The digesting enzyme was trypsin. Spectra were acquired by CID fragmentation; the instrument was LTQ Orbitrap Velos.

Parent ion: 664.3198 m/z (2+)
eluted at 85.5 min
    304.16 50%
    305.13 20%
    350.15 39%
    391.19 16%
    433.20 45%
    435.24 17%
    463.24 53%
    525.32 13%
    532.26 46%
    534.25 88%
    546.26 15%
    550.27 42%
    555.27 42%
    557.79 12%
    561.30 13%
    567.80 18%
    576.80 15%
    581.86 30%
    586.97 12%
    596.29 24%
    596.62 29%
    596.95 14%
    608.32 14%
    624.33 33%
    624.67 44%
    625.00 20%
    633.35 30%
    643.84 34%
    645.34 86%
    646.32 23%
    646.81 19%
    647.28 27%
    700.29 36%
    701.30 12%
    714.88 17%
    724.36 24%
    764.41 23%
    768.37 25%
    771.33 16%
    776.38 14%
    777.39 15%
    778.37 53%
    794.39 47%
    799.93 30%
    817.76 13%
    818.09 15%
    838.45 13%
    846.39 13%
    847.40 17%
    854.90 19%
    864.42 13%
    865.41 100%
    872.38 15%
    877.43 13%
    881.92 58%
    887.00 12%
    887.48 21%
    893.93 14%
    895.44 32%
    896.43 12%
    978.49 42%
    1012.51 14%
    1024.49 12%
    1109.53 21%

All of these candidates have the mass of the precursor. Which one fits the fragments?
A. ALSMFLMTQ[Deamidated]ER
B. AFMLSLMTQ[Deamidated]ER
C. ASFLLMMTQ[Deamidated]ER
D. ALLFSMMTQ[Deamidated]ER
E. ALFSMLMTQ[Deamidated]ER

B: AFMLSLMTQ[Deamidated]ER. Per candidate, the matched b and y ions number 8 for A, 14 for B, 6 for C, 6 for D and 8 for E.

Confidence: secure
Ion assignments:
| m/z | ion |
|---|---|
| 865.41 | y7 |
| 534.25 | y4 |
| 645.34 | b6-H2O |
| 778.37 | y6 |
| 463.24 | b4 |
| 304.16 | y2 |
| 794.39 | b7 |
| 532.26 | b5-H2O |
| 433.20 | y3 |
| 978.49 | y8 |
| 555.27 | y9^2 |
| 550.27 | b5 |
| 350.15 | b3 |
| 895.44 | b8 |
| 647.28 | y5-H2O |
| 1109.53 | y9 |
| 435.24 | a4 |
| 847.40 | y7-H2O |
| 546.26 | y9-H2O^2 |
| 776.38 | b7-H2O |
| 877.43 | b8-H2O |
| 1024.49 | b9 |